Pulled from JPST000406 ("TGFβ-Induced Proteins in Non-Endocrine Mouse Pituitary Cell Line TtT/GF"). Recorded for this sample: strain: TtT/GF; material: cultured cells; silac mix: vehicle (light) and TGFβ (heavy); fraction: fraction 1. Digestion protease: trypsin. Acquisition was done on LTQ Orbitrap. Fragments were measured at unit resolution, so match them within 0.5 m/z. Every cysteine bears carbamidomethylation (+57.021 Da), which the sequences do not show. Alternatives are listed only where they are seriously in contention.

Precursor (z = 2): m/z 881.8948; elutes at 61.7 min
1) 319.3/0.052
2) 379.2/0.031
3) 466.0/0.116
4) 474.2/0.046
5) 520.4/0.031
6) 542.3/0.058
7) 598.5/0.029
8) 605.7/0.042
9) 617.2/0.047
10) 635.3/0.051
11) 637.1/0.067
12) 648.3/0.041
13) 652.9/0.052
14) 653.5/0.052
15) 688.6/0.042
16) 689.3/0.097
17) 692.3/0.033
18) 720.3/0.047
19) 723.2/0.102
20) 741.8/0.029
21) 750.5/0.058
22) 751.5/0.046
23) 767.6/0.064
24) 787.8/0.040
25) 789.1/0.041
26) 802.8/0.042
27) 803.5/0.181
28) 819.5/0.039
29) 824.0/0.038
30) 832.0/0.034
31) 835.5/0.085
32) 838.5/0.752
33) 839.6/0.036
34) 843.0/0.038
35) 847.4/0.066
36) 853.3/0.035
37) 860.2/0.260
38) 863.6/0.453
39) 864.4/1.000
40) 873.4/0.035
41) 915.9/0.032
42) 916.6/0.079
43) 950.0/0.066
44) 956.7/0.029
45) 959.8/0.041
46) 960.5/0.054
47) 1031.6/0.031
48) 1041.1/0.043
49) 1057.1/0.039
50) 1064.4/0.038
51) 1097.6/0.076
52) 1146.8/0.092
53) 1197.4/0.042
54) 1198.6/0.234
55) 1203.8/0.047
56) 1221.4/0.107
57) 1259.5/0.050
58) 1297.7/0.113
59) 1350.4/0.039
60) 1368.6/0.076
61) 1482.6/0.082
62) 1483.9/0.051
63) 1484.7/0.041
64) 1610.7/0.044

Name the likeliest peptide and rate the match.
DASDDLDDLNFFNQK[+6.0201], probability 0.99

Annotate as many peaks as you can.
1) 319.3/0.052 n/a
2) 379.2/0.031 n/a
3) 466.0/0.116 n/a
4) 474.2/0.046 n/a
5) 520.4/0.031 n/a
6) 542.3/0.058 y(4)
7) 598.5/0.029 n/a
8) 605.7/0.042 n/a
9) 617.2/0.047 b(6)
10) 635.3/0.051 n/a
11) 637.1/0.067 n/a
12) 648.3/0.041 n/a
13) 652.9/0.052 n/a
14) 653.5/0.052 n/a
15) 688.6/0.042 n/a
16) 689.3/0.097 y(5)
17) 692.3/0.033 n/a
18) 720.3/0.047 n/a
19) 723.2/0.102 n/a
20) 741.8/0.029 n/a
21) 750.5/0.058 n/a
22) 751.5/0.046 n/a
23) 767.6/0.064 n/a
24) 787.8/0.040 n/a
25) 789.1/0.041 y(13)++
26) 802.8/0.042 n/a
27) 803.5/0.181 y(6)
28) 819.5/0.039 n/a
29) 824.0/0.038 n/a
30) 832.0/0.034 n/a
31) 835.5/0.085 n/a
32) 838.5/0.752 n/a
33) 839.6/0.036 n/a
34) 843.0/0.038 n/a
35) 847.4/0.066 b(8)
36) 853.3/0.035 n/a
37) 860.2/0.260 n/a
38) 863.6/0.453 n/a
39) 864.4/1.000 n/a
40) 873.4/0.035 n/a
41) 915.9/0.032 n/a
42) 916.6/0.079 y(7)
43) 950.0/0.066 n/a
44) 956.7/0.029 n/a
45) 959.8/0.041 n/a
46) 960.5/0.054 b(9)
47) 1031.6/0.031 y(8)
48) 1041.1/0.043 n/a
49) 1057.1/0.039 n/a
50) 1064.4/0.038 n/a
51) 1097.6/0.076 n/a
52) 1146.8/0.092 y(9)
53) 1197.4/0.042 n/a
54) 1198.6/0.234 n/a
55) 1203.8/0.047 n/a
56) 1221.4/0.107 b(11)
57) 1259.5/0.050 n/a
58) 1297.7/0.113 n/a
59) 1350.4/0.039 n/a
60) 1368.6/0.076 b(12)
61) 1482.6/0.082 b(13)
62) 1483.9/0.051 n/a
63) 1484.7/0.041 n/a
64) 1610.7/0.044 b(14)

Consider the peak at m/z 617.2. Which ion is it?
m/z 617.2 represents b(6), namely the first 6 residues (DASDDL), charge 1+.

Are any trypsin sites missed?
Missed sites: 0.

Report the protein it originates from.
Eukaryotic translation initiation factor 2 subunit 2 (Eif2s2, Q99L45), residues 65 to 79.

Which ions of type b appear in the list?
b6, b8, b9, b11, b12, b13 and b14.